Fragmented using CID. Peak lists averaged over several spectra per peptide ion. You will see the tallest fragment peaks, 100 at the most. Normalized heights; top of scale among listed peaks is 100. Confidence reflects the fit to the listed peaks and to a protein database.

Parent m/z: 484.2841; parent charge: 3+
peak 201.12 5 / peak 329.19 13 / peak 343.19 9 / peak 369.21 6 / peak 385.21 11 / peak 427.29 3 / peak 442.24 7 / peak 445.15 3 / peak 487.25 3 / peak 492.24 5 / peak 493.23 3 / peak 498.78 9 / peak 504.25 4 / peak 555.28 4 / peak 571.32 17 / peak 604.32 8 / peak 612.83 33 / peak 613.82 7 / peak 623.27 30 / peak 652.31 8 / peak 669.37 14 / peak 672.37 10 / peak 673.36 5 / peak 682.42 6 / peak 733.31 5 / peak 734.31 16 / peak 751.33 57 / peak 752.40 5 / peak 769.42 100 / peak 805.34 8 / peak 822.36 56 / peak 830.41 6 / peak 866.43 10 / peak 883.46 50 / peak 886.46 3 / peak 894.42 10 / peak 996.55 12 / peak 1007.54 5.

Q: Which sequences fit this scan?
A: LIDILNPTNKPGR
Probability correct: 99%

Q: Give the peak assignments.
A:
769.42: y7
883.46: y8
612.83: y11^2
571.32: y5
669.37: y12^2
329.19: y3
996.55: y9
385.21: y7^2
866.43: y8-NH3
672.37: y6
498.78: y9^2
604.32: y11-NH3^2
442.24: y8^2
682.42: b6
752.40: y7-NH3

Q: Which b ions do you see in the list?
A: b6.

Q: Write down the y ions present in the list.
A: y3, y5, y6, y7, y8, y9, y11 and y12.

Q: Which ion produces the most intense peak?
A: m/z 769.42: y7, the last 7 residues (PTNKPGR), charge 1+.